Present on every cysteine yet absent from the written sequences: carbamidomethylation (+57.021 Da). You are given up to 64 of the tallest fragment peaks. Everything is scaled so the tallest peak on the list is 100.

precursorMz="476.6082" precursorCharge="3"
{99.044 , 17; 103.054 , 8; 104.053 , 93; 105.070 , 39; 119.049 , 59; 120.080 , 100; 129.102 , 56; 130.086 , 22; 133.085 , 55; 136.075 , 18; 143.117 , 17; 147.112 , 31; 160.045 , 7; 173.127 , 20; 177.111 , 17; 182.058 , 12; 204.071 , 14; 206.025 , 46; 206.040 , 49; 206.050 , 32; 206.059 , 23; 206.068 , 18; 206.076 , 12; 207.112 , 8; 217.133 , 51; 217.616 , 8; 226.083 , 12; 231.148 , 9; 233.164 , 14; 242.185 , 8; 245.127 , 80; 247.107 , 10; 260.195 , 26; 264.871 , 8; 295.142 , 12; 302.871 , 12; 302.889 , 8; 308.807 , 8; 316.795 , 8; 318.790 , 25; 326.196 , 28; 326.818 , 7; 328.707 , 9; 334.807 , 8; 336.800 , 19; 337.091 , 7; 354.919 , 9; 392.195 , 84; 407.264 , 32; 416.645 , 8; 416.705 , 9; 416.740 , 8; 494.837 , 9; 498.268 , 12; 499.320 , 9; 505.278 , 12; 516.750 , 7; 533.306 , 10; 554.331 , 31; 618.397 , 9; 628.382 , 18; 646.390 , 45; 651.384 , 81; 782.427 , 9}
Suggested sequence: GIKLSFMPFFLK, 99%
Calculated mass: 1426.8047 Da | Precursor error: -1.3 ppm | Backbone bonds with an ion: 7 of 11 | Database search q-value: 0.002 | Taxon: Mus musculus | Stretches of unproven order: G1-S5
Fragment annotation:
y1 +K: 147.112
y2 +L: 260.195
y3 +F: 407.264
y4 +F: 554.331
y5 +P: 651.384
y5^2: 326.196
y6 +M: 782.427
b5: 499.320
b6 +F: 646.390
y1-H2O: 129.102
y1-NH3: 130.086
y2-H2O: 242.185
b6-H2O: 628.382
a2: 143.117
a6: 618.397
internal-PFF: 392.195
internal-PFFL: 505.278
imm. M: 104.053
imm. F: 120.080

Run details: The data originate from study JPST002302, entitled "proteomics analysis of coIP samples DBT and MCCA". Species sampled: Mus musculus. Conditions of this sample: genotype: wild type; treatment: anti-DBT antibody pull-down. Cleavage enzyme: trypsin. Instrument: Q Exactive (fragmentation by HCD).